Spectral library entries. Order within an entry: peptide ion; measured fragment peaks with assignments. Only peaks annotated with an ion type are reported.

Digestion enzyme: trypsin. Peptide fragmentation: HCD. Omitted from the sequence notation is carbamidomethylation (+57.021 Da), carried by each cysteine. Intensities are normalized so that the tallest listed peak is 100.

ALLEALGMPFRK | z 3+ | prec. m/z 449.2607
147.113	5	y1
157.133	100	a2
173.092	4	int(EA-CO)
183.077	2	int(EA-H2O)
185.129	36	b2
199.180	10	int(LL-CO)
201.087	9	int(EA)
215.139	26	int(LE-CO)
227.175	4	int(LL)
242.149	5	int(ALG)
243.133	40	int(LE)
245.130	3	int(PF)
274.171	11	y4++
296.160	5	int(LEA-H2O)
314.171	28	int(LEA)
371.194	3	int(EALG)
401.229	3	int(PFR)
424.745	9	y7++
460.267	4	y8++
524.789	10	y9++
530.306	4	y4-NH3
547.334	77	y4
678.380	12	y5
735.395	70	y6
848.479	29	y7
919.516	34	y8
1048.558	9	y9
Estimated confidence: very high, 99%

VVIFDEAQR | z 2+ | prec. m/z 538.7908
171.149	71	a2
175.119	15	y1
185.164	7	int(VI-CO)
199.144	49	b2
200.103	1	int(AQ)
213.159	2	int(VI)
233.164	13	int(IF-CO)
245.078	2	int(DE)
261.159	6	int(IF)
263.101	1	int(FD)
286.151	7	y2-NH3
303.178	1	y2
312.229	5	b3
316.113	2	int(DEA)
357.188	2	y3-NH3
374.214	15	y3
376.188	3	int(IFD)
383.183	2	y6++
463.184	1	int(FDEA)
503.257	38	y4
601.261	3	y5-NH3
618.283	51	y5
765.351	86	y6
861.410	2	y7-NH3
878.435	100	y7
977.501	11	y8
Estimated confidence: very high, 99%

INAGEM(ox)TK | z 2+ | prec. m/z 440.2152
147.112	33	y1
228.134	28	b2
248.161	25	y2
517.265	20	y5-CH4SO
581.256	41	y5
588.297	65	y6-CH4SO
652.295	36	y6
702.336	39	y7-CH4SO
766.341	100	y7
Estimated confidence: very high, 99%

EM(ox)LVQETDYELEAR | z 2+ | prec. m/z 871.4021
175.119	8	y1
228.134	9	int(VQ)
246.155	10	y2
259.075	77	b2-H2O
277.085	51	b2
372.161	62	b3-H2O
390.171	42	b3
780.387	37	y6
996.461	58	y8
1125.507	64	y9
1236.538	19	y10-NH3
1253.570	100	y10
1352.629	22	y11
1465.727	17	y12
Estimated confidence: very high, 99%

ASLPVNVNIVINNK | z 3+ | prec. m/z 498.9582
147.112	11	y1
159.076	14	b2
169.134	57	int(PV-CO)
173.129	12	int(SL-CO)
186.123	10	int(VN-CO)
197.128	34	int(PV)
200.139	16	int(NI-CO)
201.123	11	int(SL)
214.117	11	int(VN)
228.135	15	int(NI)
244.130	10	y2-NH3
254.150	17	b3-H2O
261.155	36	y2
310.210	7	int(LPV)
311.171	76	int(PVN)
327.203	16	int(VNI)
375.198	63	y3
410.241	14	int(PVNV)
488.284	100	y4
587.352	81	y5
700.432	15	y6
814.482	33	y7
1027.582	29	y9
Estimated confidence: very high, 99%